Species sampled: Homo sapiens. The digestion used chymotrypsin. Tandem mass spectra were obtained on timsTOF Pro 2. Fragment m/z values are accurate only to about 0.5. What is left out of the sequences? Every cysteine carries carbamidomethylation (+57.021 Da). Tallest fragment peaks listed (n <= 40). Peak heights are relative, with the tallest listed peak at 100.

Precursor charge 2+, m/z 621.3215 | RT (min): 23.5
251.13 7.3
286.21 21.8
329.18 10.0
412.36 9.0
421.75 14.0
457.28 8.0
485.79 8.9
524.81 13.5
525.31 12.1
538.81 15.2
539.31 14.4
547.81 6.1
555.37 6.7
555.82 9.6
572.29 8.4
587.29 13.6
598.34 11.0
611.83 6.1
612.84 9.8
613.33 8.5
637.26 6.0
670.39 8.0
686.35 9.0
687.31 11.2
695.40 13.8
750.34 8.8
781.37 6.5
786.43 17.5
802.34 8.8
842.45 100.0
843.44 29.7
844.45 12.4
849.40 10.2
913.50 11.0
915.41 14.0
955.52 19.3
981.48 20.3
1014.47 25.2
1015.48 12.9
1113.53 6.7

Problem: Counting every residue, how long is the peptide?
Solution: 10 amino acid residues.

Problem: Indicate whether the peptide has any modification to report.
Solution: No, nothing to report.

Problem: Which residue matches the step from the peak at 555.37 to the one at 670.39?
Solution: Between the peaks lies a gap of 115.02, matching aspartate (D), for which the residue mass is 115.03.

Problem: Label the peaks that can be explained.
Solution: 329.18 y2 +YF | 572.29 y4 +KD | 687.31 y5 +D | 802.34 y6 +D | 915.41 y7 +L | 1014.47 y8 +V | 1113.53 y9 +V | 555.37 b5 | 670.39 b6 +D | 913.50 b8 +KD | 457.28 b8 2+ | 538.81 b9 2+ +Y | 781.37 b7-NH3 | 412.36 a4 | 1015.48 y8 13C

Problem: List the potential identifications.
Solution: KVVLDDKDYF [confident, 99%]